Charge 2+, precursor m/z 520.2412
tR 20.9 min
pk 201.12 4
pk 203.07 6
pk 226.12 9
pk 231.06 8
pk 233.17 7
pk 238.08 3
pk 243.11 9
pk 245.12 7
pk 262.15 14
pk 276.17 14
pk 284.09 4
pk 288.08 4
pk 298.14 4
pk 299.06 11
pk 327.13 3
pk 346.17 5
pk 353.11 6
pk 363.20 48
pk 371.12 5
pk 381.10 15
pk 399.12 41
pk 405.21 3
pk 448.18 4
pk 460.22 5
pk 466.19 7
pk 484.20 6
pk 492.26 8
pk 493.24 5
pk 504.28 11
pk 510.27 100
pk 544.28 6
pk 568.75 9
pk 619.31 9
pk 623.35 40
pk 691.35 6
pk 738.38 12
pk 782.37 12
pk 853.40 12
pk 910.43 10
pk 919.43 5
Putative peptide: EGN(deam)DIFTSR [0.99]
Formula: C43H66N12O18
Theoretical neutral mass: 1038.4618 Da
Precursor error: +5.8 ppm
Backbone bonds with an ion: 7 of 8
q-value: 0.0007
Precursor neutral mass: 1038.468 Da
Order not fixed by the main ion series: S8-R9
Explained peaks:
- 203.07: int. N(deam)D-CO
- 231.06: int. N(deam)D
- 245.12: y2-NH3+
- 262.15: y2+
- 284.09: b3-H2O+
- 288.08: int. GN(deam)D
- 346.17: y3-NH3+
- 363.20: y3+
- 399.12: b4-H2O+
- 492.26: y4-H2O+
- 493.24: y4-NH3+
- 510.27: y4+
- 623.35: y5+
- 738.38: y6+
- 853.40: y7+
- 910.43: y8+

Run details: Sampled organism(s): Galleria mellonella. Experimental condition: material: saliva; time: larva; medium: beeswax. The proteins were cleaved with trypsin. Instrument | Q Exactive HF.